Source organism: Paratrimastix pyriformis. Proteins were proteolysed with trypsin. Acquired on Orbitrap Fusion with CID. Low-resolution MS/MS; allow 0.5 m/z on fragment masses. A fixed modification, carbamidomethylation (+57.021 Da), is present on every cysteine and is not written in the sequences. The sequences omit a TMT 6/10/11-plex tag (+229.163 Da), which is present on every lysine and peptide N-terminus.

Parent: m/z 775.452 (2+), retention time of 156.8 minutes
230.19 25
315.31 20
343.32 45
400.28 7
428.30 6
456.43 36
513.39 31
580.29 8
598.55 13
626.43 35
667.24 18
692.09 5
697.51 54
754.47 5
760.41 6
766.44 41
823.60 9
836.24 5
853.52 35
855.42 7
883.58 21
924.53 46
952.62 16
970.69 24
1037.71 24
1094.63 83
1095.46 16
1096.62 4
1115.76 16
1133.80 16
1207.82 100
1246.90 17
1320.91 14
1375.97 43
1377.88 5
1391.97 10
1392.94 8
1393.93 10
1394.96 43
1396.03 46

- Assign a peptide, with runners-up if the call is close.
  LLGLAWSYLER (secure)

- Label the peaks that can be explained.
  315.31 (a1), 343.32 (b1), 400.28 (y3-NH3), 428.30 (a2), 456.43 (b2), 513.39 (b3), 580.29 (y4), 598.55 (a4), 626.43 (b4), 667.24 (y5), 697.51 (b5), 766.44 (precursor-H2O++), 853.52 (y6), 883.58 (b6), 924.53 (y7), 952.62 (b7-H2O), 970.69 (b7), 1037.71 (y8), 1094.63 (y9), 1095.46 (y9 iso1), 1115.76 (b8-H2O), 1133.80 (b8), 1207.82 (y10), 1246.90 (b9), 1375.97 (b10)

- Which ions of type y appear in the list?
  y4, y5, y6, y7, y8, y9 and y10.

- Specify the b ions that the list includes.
  b1, b2, b3, b4, b5, b6, b7, b8, b9 and b10.

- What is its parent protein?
  Uncharacterized protein (PAPYR_7973, A0ABQ8UBK2), residues 580 to 590.